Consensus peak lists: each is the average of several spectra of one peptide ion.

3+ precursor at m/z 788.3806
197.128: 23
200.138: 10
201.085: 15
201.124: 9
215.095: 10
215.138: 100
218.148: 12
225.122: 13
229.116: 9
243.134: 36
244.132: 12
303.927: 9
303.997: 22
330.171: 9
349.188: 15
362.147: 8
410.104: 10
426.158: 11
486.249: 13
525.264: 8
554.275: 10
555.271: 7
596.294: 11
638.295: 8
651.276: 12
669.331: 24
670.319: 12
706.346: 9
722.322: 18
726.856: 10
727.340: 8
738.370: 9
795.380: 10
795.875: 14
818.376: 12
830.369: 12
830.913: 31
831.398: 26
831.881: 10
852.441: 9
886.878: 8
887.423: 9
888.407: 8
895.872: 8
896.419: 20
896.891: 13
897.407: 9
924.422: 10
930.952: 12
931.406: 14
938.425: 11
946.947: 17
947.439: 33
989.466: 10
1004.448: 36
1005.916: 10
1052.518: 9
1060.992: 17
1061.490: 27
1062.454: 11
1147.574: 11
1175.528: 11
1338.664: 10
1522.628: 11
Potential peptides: {"ELLDTMAHDYRQLYQHMAK": 0.99}
Mods: none
Formula: C103H159N29O31S2
Intensity explained: 54%
Species: Escherichia coli
Order not shown by the fragments: E1-L2, Y10-Q15, A18-K19
Annotation: 215.138 -> a2, 243.134 -> b2, 1004.448 -> y16^2, 947.439 -> y15^2 iso1, 830.913 -> y13^2, 1061.490 -> y17^2 iso1, 669.331 -> y10^2, 896.419 -> y14^2, 1060.992 -> y17^2, 946.947 -> y15^2, 349.188 -> y3, 795.875 -> y12^2 iso1, 225.122 -> b2-H2O, 486.249 -> y4, 218.148 -> y2, 930.952 -> b15-NH3^2, 938.425 -> y15-NH3^2, 726.856 -> y11^2, 795.380 -> y12^2, 554.275 -> b5-H2O, 200.138 -> y2-H2O, 229.116 -> internal LD, 201.124 -> y2-NH3, 1052.518 -> y17-NH3^2, 887.423 -> y14-H2O^2, 555.271 -> b5-H2O iso1

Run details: Sample from Escherichia coli. Method used for fragmentation: HCD.